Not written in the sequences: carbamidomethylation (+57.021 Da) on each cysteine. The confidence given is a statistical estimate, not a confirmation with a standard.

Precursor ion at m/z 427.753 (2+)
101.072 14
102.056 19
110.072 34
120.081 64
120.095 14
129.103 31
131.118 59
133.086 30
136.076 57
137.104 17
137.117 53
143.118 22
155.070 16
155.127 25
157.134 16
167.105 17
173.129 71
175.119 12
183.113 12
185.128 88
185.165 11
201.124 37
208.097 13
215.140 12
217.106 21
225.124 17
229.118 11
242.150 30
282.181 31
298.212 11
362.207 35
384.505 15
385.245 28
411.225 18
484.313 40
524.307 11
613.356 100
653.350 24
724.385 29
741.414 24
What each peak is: 101.072 (Q immonium); 102.056 (E immonium); 185.128 (y1); 225.124 (b2-NH3); 242.150 (b2); 298.212 (y2); 362.207 (y6-H2O++); 385.245 (y3); 484.313 (y4); 613.356 (y5); 653.350 (b6-NH3); 724.385 (y6-NH3); 741.414 (y6)
Best hit: LQEVSLR(+10)
Conf.: secure, 99%
Runners-up: none
Share of listed intensity explained: 39%; Cleavages seen: 6 of 6; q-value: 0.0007; Residues whose order the peaks leave open: none

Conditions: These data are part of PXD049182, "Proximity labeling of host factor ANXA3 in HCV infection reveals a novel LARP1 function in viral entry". The study looks for host proteins near annexin A3 (ANXA3) in hepatitis C virus-infected hepatoma cells, using BioID2 proximity labeling with SILAC quantification. ANXA3-BioID2 or BioID2-only cells, HCV-infected or uninfected, were biotin-labeled. Sample details: organism: Homo sapiens; hepatitis C virus; strain: Huh7.5; material: cell lysate streptavidin pull-down; extract: biotinylated proteins, streptavidin enrichment, in-gel trypsin digest. Proteolysis: trypsin. Acquisition: HCD on Q Exactive.